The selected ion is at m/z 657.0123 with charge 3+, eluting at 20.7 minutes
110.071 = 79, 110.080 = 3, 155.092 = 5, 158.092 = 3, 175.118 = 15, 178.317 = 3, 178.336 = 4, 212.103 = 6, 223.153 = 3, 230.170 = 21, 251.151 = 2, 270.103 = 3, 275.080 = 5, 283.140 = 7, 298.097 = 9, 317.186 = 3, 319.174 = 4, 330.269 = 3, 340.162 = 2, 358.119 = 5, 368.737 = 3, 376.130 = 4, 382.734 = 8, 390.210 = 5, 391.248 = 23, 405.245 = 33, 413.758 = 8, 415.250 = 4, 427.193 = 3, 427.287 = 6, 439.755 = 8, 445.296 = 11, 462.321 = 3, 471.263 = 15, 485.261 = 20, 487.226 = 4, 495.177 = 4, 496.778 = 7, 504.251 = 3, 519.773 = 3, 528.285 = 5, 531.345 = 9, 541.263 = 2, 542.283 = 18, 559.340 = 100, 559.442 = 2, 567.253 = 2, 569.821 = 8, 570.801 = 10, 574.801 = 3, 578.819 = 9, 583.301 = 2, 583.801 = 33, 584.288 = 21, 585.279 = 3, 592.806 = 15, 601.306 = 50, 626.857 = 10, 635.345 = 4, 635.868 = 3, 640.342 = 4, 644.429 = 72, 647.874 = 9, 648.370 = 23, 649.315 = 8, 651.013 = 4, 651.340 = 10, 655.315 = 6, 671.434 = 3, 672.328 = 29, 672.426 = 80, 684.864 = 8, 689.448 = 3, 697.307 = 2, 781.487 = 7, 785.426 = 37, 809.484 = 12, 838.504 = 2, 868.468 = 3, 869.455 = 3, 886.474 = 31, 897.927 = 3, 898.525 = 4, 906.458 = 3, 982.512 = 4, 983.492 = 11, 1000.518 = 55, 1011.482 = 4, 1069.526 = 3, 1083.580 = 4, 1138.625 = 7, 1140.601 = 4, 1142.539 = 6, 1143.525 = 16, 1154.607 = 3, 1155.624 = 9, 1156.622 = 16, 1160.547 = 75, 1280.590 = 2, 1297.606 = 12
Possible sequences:
1. (+229.16)-KSNIHC(+57.02)NTIAPNAGSR [good]
2. K(+229.16)SNIHC(+57.02)NTIAPNAGSR [speculative]
Localization is not certain.
Chemical formula: C78[13C]4H138N27[15N]O26S
Calculated monoisotopic mass: 1968.0162 Da
Precursor error: -0.6 ppm
Share of listed intensity explained: 74%
Cleavages seen: 12 of 15
Neutral mass: 1968.015 Da
Residues the ladder does not order: K1-S2, I9-A10, G14-S15
Labelled peaks for the leading candidate:
H immonium	110.071
y_1-NH3+	158.092
y_1+	175.118
int(PN)	212.103
b_2++	223.153
intact tag	230.170
int(IH)	251.151
int(HC(+57.02)-CO)	270.103
int(C(+57.02)N)	275.080
int(APN)	283.140
int(HC(+57.02))	298.097
y_3+	319.174
a_1+	330.269
int(PNAG)	340.162
int(C(+57.02)NT-H2O)	358.119
int(C(+57.02)NT)	376.130
y_4+	390.210
b_5++	405.245
int(PNAGS)	427.193
b_2-H2O+	427.287
b_2+	445.296
b_6++	485.261
y_5-NH3+	487.226
y_5+	504.251
a_3+	531.345
b_7++	542.283
b_3+	559.340
b_8-H2O++	583.801
b_8++	592.806
y_6+	601.306
b_9-H2O++	640.342
a_4+	644.429
precursor-H2O+++	651.013
precursor-NH3+++	651.340
y_7-NH3+	655.315
b_4+	672.426
b_10++	684.864
a_5+	781.487
y_8+	785.426
b_5+	809.484
y_9-H2O+	868.468
y_9-NH3+	869.455
y_9+	886.474
y_10-H2O+	982.512
y_10-NH3+	983.492
y_10+	1000.518
y_11-H2O+	1142.539
y_11-NH3+	1143.525
y_11+	1160.547
y_12-NH3+	1280.590
y_12+	1297.606

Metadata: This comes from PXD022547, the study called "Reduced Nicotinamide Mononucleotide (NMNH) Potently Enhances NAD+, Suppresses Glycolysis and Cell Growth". Material from Homo sapiens was analysed. Experimental condition: material: cultured cells. Enzyme: trypsin. Fragmentation: HCD; instrument: Orbitrap Fusion Lumos.